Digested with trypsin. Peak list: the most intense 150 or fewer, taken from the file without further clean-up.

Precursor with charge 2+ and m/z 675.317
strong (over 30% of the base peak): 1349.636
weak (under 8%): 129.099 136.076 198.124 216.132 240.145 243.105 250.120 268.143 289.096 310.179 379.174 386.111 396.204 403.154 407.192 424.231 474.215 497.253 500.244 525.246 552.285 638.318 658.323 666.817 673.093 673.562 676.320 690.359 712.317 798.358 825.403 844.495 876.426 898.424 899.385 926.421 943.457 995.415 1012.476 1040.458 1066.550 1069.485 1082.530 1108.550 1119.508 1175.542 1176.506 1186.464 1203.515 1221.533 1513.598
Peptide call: [Gln->pyro-Glu]-QRQEIC[Carbamidomethyl]QNYK
ID confidence: 99%
Next best: n/a
PTMs: cyclisation to pyroglutamate on the N-terminus and carbamidomethylation on C6 | Monoisotopic mass: 1348.6194 Da | Bonds covered: 8 of 9 | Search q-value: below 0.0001 | Neutral mass: 1348.619 Da | Order not fixed by the main ion series: Q1-R2
Explained peaks: precursor+ (1349.636); b8+ (1040.458); b5+ (638.318); b7+ (926.421); precursor-NH3++ (666.817); b9+ (1203.515); b6+ (798.358); b4+ (525.246); y2+ (310.179); a7+ (898.424); y5+ (712.317); a9+ (1175.542); y4+ (552.285); b2+ (268.143); a4+ (497.253); a8+ (1012.476); Imm-Y (136.076); b3-NH3+ (379.174); b3+ (396.204); y3-NH3+ (407.192); y6+ (825.403); a2+ (240.145)